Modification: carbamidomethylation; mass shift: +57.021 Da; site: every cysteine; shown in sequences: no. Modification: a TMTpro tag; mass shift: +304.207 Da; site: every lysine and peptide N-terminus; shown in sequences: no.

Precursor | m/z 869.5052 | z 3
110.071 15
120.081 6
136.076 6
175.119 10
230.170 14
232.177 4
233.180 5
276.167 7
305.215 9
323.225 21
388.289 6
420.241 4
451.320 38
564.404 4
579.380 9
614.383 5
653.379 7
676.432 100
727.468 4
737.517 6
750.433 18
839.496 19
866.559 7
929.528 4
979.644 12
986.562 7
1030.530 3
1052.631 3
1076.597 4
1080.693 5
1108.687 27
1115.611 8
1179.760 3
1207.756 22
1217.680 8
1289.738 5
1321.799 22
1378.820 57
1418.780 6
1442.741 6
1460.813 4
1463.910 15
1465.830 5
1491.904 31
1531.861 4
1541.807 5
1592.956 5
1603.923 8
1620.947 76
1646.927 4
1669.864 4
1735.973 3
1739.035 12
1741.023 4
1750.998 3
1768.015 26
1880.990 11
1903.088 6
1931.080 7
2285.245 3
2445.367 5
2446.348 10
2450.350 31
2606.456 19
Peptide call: KELEVNGIEFYPQK
Confidence: confident, 99%
Other contenders: none close
Modified residues: only the fixed ones | Monoisotopic mass: 2605.4937 Da | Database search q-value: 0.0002 | Observed mass: 2605.494 Da
What each peak is: 676.43 (y3), 1620.95 (b9), 1378.82 (b7), 451.32 (y1), 1491.90 (b8), 1108.69 (b4), 1768.02 (b10), 1207.76 (b5), 1321.80 (b6), 839.50 (y4), 1463.91 (a8), 979.64 (b3), 305.22 (whole tag), 579.38 (y2), 1603.92 (b9-NH3), 1115.61 (y6), 866.56 (b2), 986.56 (y5), 1931.08 (b11), 120.08 (Imm-F), 136.08 (Imm-Y), 737.52 (b1), 1903.09 (a11), 1592.96 (a9), 1080.69 (a4), 1179.76 (a5), 1751.00 (b10-NH3)

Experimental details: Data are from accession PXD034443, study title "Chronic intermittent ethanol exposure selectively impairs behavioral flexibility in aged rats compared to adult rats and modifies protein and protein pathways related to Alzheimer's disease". Sample species: Rattus norvegicus. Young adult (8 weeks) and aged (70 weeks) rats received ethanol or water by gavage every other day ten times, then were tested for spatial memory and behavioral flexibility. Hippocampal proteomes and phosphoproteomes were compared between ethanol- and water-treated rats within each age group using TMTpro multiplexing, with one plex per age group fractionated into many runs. Sample conditions: material: hippocampus; time: young adult (8 weeks old at start); tmt mix: ethanol gavage and water gavage rats; fraction: 6. Enzyme: trypsin. Data were collected on Q Exactive HF.